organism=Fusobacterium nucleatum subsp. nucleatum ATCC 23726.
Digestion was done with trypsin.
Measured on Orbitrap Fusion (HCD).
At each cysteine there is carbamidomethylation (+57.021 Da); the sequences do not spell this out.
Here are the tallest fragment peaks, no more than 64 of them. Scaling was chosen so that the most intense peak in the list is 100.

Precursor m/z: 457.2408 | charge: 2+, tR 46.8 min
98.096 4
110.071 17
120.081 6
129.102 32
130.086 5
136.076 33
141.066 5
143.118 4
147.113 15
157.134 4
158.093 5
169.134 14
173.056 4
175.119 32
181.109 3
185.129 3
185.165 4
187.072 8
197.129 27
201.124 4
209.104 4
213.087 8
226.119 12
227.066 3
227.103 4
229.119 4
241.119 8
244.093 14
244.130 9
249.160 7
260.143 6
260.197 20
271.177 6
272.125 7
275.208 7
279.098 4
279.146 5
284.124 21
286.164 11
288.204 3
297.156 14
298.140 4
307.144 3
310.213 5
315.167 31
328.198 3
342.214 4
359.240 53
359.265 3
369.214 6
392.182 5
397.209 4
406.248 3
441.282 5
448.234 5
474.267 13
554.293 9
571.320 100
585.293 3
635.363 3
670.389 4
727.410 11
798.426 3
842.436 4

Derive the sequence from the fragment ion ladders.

The 2+ precursor at m/z 457.2408 corresponds to a neutral mass of 912.467 Da.

The y series is read from the C-terminus and starts from water plus a proton (19.018):
y1 175.119: +156.101 = R
y2 288.204: +113.085 = L/I
y3 359.240: +71.036 = A
y4 474.267: +115.027 = D
y5 571.320: +97.053 = P
y6 670.389: +99.069 = V
y7 727.410: +57.021 = G
y8 842.436: +115.026 = perhaps D
Difference between MH+ and the last y ion: 71.04 = A

Starting from a proton (1.007), the b series reads from the N-terminus:
b? 187.072: +186.065 = perhaps W, or A + D, or E + G (order unknown)
b? 244.093: +57.021 = G

Together the steps give A(115.026 Da)GVPDALR, with each open stretch written as its mass. Read L as L or I.

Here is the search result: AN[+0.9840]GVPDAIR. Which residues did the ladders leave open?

115.026 = N[+0.9840] (calculated 115.027)
Peptide mass: 912.466 Da (calculated).

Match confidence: 0.99
Interpreted peaks: y1 at 175.12 | y2 at 288.20 | y3 at 359.24 | y4 at 474.27 | y5 at 571.32 | y5^2 at 286.16 | y6 at 670.39 | y7 at 727.41 | y8 at 842.44 | b2 at 187.07 | b3 at 244.09 | y1-NH3 at 158.09 | y2-NH3 at 271.18 | y3-NH3 at 342.21 | y5-NH3 at 554.29 | b3-NH3 at 227.07 | p-H2O^2 at 448.23 | internal-AI-CO at 157.13 | internal-VP-CO at 169.13 | internal-N[+0.9840]G at 173.06 | internal-AI at 185.13 | internal-VP at 197.13 | internal-PD at 213.09 | internal-N[+0.9840]GV at 272.13 | internal-PDA at 284.12 | internal-PDAI at 397.21